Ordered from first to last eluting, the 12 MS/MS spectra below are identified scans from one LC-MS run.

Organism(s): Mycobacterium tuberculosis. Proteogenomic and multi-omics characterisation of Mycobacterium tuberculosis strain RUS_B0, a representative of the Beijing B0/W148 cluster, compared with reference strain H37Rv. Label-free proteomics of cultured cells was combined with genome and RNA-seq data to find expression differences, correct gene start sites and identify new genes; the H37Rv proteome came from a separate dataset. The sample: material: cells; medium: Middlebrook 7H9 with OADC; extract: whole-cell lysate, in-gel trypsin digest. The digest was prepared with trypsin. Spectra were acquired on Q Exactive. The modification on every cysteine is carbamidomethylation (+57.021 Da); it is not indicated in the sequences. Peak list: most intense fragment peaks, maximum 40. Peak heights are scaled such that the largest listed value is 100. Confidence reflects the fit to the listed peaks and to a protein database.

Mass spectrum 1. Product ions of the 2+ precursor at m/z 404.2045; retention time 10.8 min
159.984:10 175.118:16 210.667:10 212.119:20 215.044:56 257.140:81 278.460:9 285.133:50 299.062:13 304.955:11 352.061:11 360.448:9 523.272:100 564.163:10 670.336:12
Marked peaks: y1 (175.118) | y5 (523.272) | y6 (670.336) | b2 (285.133) | a2 (257.140)
Leading candidate: HFPGHGR 0.98
Molecular formula: C36H50N14O8
Protein match: Beta-hexosaminidase LpqI (lpqI, L7N6B0)
Measured neutral mass: 806.394 Da

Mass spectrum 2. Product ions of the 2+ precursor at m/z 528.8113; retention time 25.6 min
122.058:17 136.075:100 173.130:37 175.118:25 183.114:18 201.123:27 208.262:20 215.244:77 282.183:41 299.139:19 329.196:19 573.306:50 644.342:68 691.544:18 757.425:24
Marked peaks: y1 (175.118) | y7 (573.306) | y8 (644.342) | y9 (757.425) | b2 (201.123) | b2-H2O (183.114) | b3-H2O (282.183) | a2 (173.130)
Leading candidate: VTVLAGGVGGAR 0.90
Molecular formula: C45H81N15O14
Protein match: Phosphoenolpyruvate transferase (fbiA, P9WP81)
Measured neutral mass: 1055.608 Da

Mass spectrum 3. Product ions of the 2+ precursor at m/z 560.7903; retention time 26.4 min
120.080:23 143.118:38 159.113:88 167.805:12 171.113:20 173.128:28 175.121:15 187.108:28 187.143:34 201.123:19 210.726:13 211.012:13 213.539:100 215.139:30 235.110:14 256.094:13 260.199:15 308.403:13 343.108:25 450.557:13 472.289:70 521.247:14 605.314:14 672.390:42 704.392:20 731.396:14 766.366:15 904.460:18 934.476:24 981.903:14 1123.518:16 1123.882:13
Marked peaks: y2 (260.199) | y5 (605.314) | y6 (704.392) | y8 (934.476) | b2 (187.108) | a2 (159.113)
Leading candidate: SVTEVSEELK 0.90
Molecular formula: C47H81N11O20
Measured neutral mass: 1119.566 Da

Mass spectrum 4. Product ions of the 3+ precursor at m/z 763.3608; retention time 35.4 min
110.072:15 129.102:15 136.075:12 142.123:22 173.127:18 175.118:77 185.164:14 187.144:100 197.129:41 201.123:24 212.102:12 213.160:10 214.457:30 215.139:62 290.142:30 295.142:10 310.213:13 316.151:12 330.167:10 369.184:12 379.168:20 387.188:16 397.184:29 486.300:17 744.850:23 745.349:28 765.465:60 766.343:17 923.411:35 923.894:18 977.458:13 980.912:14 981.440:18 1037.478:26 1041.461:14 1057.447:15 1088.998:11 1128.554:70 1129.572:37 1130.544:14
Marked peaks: y1 (175.118) | y2 (290.142) | y6 (766.343) | y12²⁺ (744.850) | y16²⁺ (923.411) | y17²⁺ (980.912) | y18²⁺ (1037.478) | b2 (215.139) | b2-H2O (197.129) | b3-H2O (310.213) | a2 (187.144) | TLD internal (330.167) | TLDG internal (387.188) | imm. H (110.072) | y12²⁺ M+1 (745.349)
Leading candidate: ITLDGNADFRQPGHAEFEDR 0.90
Molecular formula: C98H146N30O34
Protein match: Succinate--CoA ligase [ADP-forming] subunit beta (sucC, P9WGC5)
Measured neutral mass: 2287.061 Da

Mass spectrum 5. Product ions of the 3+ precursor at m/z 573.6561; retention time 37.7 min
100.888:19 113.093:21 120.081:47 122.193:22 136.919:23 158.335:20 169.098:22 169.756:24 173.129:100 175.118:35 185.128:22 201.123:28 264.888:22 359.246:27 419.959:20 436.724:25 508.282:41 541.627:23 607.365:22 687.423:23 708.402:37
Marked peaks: y1 (175.118) | y4 (508.282) | y6 (708.402) | b2 (201.123) | a2 (173.129) | imm. F (120.081)
Leading candidate: TVSRPLGAGTATVVFSR 0.90
Molecular formula: C75H127N23O23
Protein match: Anti-sigma-K factor RskA (rskA, P9WGX5)
Measured neutral mass: 1717.946 Da

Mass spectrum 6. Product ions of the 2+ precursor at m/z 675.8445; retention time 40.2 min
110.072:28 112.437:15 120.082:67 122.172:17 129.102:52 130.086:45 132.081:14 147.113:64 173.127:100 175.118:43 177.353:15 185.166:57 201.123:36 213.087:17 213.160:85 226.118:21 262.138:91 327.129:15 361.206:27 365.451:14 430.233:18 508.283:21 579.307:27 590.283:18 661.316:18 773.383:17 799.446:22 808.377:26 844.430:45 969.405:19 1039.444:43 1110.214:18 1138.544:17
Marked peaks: y1 (175.118) | y5 (590.283) | y6 (661.316) | y7 (808.377) | y9 (1039.444) | y10 (1138.544) | b2 (213.160) | a2 (185.166) | imm. F (120.082)
Leading candidate: VIVACFASNVDR 0.90
Molecular formula: C58H95N17O18S
Protein match: Ribonuclease J (rnj, P9WGZ9)
Measured neutral mass: 1349.674 Da

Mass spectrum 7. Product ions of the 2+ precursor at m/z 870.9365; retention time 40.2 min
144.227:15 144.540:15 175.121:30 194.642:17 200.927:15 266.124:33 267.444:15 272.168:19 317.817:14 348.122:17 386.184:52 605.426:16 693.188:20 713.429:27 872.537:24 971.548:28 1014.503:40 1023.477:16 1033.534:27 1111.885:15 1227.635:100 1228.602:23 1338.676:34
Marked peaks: y1 (175.121) | y2 (272.168) | y7 (713.429) | y10 (1014.503) | y13 (1227.635) | b3 (386.184) | y14-NH3 (1338.676) | HQ internal (266.124)
Leading candidate: TFHQGGVGEDITGGLPR 0.90
Molecular formula: C75H117N23O25
Protein match: DNA-directed RNA polymerase subunit beta' (rpoC, P9WGY7)
Measured neutral mass: 1739.858 Da

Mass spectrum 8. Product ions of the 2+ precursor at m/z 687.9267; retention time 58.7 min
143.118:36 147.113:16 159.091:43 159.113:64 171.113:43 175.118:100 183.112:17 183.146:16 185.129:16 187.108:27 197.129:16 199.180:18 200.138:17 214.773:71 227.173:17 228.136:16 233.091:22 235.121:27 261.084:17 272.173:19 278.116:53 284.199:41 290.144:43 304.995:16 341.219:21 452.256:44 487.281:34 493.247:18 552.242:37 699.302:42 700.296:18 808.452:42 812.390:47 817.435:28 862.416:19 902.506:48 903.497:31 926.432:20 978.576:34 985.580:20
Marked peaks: y1 (147.113) | y4 (452.256) | y10 (978.576) | b2 (171.113) | b3 (284.199) | a2 (143.118)
Leading candidate: GLLLGIALTAPHAK 0.90
Molecular formula: C64H111N17O16
Protein match: Acetylornithine aminotransferase (argD, P9WPZ7)
Measured neutral mass: 1373.839 Da

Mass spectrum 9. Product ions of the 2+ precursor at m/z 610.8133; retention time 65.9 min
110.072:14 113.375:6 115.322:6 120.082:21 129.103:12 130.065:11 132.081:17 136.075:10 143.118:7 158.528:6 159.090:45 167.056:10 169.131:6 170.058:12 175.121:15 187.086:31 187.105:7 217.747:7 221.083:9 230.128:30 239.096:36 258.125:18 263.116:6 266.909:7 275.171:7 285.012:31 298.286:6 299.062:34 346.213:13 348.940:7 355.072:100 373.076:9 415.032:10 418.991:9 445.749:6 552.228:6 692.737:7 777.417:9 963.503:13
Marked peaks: y2 (275.171) | y3 (346.213) | y7 (777.417) | y8 (963.503) | b2 (258.125) | y1-H2O (129.103) | a2 (230.128) | imm. F (120.082) | imm. W (159.090)
Leading candidate: AWWGNFLAQK 0.90
Molecular formula: C60H81N15O13
Protein match: Aspartyl/glutamyl-tRNA(Asn/Gln) amidotransferase subunit B (gatB, P9WN61)
Measured neutral mass: 1219.612 Da

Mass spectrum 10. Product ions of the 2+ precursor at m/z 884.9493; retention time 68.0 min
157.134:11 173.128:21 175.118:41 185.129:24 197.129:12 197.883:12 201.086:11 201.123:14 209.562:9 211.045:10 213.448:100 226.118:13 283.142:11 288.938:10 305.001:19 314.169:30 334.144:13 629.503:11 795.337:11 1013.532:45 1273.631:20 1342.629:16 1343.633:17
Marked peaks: y1 (175.118) | y9 (1013.532) | y12 (1342.629) | b2 (185.129) | b3 (314.169) | a2 (157.134) | y12 M+1 (1343.633)
Leading candidate: LAEIAEEPALDDVLDR 0.90
Molecular formula: C76H125N19O29
Protein match: Putative antitoxin VapB12 (vapB12, P9WJ53)
Measured neutral mass: 1767.884 Da

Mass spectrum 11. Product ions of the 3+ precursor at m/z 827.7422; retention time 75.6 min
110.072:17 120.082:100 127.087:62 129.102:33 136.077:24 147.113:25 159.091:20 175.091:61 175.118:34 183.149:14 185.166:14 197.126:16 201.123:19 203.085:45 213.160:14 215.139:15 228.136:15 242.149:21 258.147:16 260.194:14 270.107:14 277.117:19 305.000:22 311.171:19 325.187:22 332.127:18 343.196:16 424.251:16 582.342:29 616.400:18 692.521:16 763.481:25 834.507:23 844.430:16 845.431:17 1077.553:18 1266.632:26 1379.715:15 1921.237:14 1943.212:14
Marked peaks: y1 (175.118) | y4 (582.342) | y6 (844.430) | y10 (1266.632) | y11 (1379.715) | b2 (203.085) | b3 (332.127) | a2 (175.091) | ALG internal (242.149) | imm. H (110.072) | imm. F (120.082) | y6 M+1 (845.431)
Leading candidate: AMEASELVAEALGEHVFDFFLR 0.90
Molecular formula: C113H169N27O34S
Protein match: Glutamine synthetase (glnA2, P9WN37)
Measured neutral mass: 2480.205 Da

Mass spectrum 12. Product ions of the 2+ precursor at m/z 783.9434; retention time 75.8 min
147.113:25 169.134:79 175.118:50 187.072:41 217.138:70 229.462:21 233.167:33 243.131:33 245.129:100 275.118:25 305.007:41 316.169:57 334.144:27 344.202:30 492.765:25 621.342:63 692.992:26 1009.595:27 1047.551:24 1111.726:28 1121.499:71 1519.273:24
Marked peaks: y1 (147.113) | y5 (621.342) | y8 (1009.595) | b2 (245.129) | b3 (316.169) | a2 (217.138)
Leading candidate: LMALELFKPFVMK 0.90
Molecular formula: C76H123N15O16S2
Protein match: DNA-directed RNA polymerase subunit beta' (rpoC, P9WGY7)
Measured neutral mass: 1565.872 Da